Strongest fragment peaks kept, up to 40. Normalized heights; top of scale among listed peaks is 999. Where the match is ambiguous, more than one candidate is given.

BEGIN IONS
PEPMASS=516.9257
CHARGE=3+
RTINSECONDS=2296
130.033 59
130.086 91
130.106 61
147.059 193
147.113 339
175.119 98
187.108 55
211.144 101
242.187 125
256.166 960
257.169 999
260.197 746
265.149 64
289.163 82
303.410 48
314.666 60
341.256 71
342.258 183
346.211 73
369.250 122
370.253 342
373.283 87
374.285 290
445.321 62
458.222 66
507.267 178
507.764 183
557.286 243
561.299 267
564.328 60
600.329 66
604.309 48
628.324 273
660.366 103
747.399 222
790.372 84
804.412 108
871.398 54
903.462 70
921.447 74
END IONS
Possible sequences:
* M[Oxidation]RPGVAC[Propionamide]SVSQAQK (0.75)
* MRP[Oxidation]GVAC[Propionamide]SVSQAQK (0.10)
Observed mass: 1547.755 Da
Annotation for the first candidate: {"147.113": "y1", "346.211": "y3", "561.299": "y5", "660.366": "y6", "747.399": "y7", "921.447": "y8", "458.222": "b4", "557.286": "b5", "628.324": "b6", "314.666": "b6++", "130.086": "y1-NH3", "564.328": "b6-CH4SO", "871.398": "b8-H2O", "600.329": "a6"}

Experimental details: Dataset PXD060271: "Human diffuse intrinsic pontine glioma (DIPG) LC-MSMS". Material from Homo sapiens was analysed. Sample conditions: material: cells; extract: anti-Flag immunoprecipitation. The digesting enzyme was trypsin. Instrument used: Q Exactive HF. Fragmentation used: HCD.